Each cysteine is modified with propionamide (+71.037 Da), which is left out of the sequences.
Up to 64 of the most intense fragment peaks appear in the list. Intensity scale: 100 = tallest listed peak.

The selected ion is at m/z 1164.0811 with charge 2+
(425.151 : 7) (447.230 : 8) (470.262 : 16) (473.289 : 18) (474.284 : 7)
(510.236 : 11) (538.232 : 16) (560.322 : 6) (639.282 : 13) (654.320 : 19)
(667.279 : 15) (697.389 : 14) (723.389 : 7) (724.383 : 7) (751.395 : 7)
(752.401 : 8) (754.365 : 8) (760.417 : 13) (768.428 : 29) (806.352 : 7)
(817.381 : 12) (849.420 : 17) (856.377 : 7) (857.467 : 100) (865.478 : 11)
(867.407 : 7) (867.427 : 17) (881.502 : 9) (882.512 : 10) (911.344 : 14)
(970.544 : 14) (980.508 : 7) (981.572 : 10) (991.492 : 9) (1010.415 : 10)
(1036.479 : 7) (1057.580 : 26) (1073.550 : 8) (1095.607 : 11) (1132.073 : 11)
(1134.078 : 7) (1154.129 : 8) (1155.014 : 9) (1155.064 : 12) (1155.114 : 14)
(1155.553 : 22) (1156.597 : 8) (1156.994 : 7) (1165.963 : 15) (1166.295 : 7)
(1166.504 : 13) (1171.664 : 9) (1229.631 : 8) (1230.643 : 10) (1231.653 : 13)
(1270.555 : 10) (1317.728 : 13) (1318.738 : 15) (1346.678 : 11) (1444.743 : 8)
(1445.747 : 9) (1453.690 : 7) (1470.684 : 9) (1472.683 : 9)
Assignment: GM[+15.9949]YGIEN[+0.9840]EVFLSLPCILNAR
P(correct): 95%
Next best: none found
Chemical formula: C103H163N25O32S2 | Matched intensity: 44% | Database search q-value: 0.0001 | From protein: L-lactate dehydrogenase B chain (LDHB, P07195) | Protein positions: 280-299
Fragment annotation:
- y4, 473.289
- y6, 760.417
- y7, 857.467
- y8, 970.544
- y9, 1057.580
- y11, 1317.728
- y17^2, 980.508
- b4, 425.151
- b5, 538.232
- b6, 667.279
- b8, 911.344
- b9, 1010.415
- b11, 1270.555
- b13, 1470.684
- a5, 510.236
- a6, 639.282
- precursor-64^2, 1132.073
- precursor-18^2, 1155.064
- precursor-17^2, 1155.553
- y11 M+1, 1318.738

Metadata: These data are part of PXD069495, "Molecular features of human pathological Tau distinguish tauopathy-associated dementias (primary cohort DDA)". Sample source (organism): Homo sapiens. The sample: material: cerebral cortex; clinical group: chronic traumatic encephalopathy; extract: sarkosyl-insoluble fraction. The protease used was trypsin. Spectra were acquired on timsTOF Pro.